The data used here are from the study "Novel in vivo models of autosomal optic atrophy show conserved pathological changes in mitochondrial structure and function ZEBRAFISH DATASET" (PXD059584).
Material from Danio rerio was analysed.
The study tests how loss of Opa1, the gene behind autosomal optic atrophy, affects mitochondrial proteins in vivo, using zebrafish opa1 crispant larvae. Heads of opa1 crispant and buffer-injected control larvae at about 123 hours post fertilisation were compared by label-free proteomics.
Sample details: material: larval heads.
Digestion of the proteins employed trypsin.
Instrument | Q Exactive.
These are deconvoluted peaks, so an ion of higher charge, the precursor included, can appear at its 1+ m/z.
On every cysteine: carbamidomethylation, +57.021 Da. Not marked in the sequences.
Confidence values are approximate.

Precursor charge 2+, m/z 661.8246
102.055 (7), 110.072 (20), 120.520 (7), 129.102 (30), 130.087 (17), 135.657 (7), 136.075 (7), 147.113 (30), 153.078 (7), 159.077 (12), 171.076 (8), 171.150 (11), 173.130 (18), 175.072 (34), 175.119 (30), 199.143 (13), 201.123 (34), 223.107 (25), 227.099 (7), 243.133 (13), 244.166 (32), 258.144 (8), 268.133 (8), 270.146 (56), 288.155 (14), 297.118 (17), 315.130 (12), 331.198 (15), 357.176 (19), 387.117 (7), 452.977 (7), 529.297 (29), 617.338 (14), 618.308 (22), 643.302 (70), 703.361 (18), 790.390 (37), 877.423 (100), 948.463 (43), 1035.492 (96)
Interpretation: SSLSASSSSPTSPK
Reliability: high
Error: -1.1 ppm | Share of listed intensity explained: 68% | Cleavages seen: 11 of 13 | Protein: Nascent polypeptide-associated complex subunit alpha isoform X1 (naca, A0AC58IIH6) | Protein's organism: Danio rerio | Measured neutral mass: 1321.635 Da | Order not fixed by the main ion series: P10-T11
Peak assignments: y1-H2O (129.102) | y1-NH3 (130.087) | y1 (147.113) | internal SA (159.077) | internal SL-CO (173.130) | b2 (175.072) | internal SL (201.123) | y2 (244.166) | b3-H2O (270.146) | b3 (288.155) | y3 (331.198) | b4-H2O (357.176) | y5 (529.297) | y13^2 (618.308) | y7 (703.361) | y8 (790.390) | y9 (877.423) | y10 (948.463) | y11 (1035.492)